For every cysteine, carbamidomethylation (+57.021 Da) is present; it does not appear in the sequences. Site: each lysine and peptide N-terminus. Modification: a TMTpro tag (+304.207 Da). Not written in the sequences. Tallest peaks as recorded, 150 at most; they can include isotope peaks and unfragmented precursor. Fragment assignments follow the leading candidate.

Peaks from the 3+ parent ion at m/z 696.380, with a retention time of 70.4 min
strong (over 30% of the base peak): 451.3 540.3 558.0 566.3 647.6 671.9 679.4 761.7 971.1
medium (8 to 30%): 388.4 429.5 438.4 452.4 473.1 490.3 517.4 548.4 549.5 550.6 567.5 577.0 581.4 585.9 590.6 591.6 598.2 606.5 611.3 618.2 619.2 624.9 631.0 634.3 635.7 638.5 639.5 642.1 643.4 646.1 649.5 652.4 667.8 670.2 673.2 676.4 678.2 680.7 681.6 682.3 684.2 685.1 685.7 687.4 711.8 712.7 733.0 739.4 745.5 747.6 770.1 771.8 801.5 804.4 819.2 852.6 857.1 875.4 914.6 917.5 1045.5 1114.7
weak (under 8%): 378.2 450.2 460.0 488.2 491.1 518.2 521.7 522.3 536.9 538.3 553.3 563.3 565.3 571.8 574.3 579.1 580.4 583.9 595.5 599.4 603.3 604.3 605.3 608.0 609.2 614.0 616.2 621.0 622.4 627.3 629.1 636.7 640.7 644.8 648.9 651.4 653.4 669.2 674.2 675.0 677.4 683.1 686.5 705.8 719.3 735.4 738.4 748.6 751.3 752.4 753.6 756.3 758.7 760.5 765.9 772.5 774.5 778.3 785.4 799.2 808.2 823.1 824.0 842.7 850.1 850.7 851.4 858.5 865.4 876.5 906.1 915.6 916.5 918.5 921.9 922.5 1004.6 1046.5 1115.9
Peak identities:
* 451.3 = y1
* 566.3 = y2
* 875.4 = y5
* 585.9 = y7^2+
* 804.4 = b5
* 917.5 = b6
* 1045.5 = b7
* 711.8 = b10^2+
* 761.7 = b11^2+
* 558.0 = b8-98^2+
* 770.1 = b12-98^2+
* 452.4 = y1 isotope
* 567.5 = y2 isotope
* 876.5 = y5 isotope
* 918.5 = b6 isotope
* 1046.5 = b7 isotope
Best candidate: DVVDALQS(+79.97)PLVDK, very strong, 99%
PTMs: phosphorylation on S8
Calculated monoisotopic mass: 2086.1208 Da
Share of listed intensity explained: 27%
Protein's organism: Mus musculus
Order not fixed by the main ion series: D1-A5, P9-L10

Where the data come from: Species: Mus musculus. Experimental condition: strain: Collaborative Cross strains (mixed in multiplex); material: kidney; treatment: fasted 6 hours; extract: Fe-NTA phosphopeptide enrichment; multiplexed samples: male and female mice of 58 Collaborative Cross strains plus pooled reference. The sample was digested using Lys-C. Ion dissociation was performed by CID. Low-resolution MS/MS; allow 0.5 m/z on fragment masses.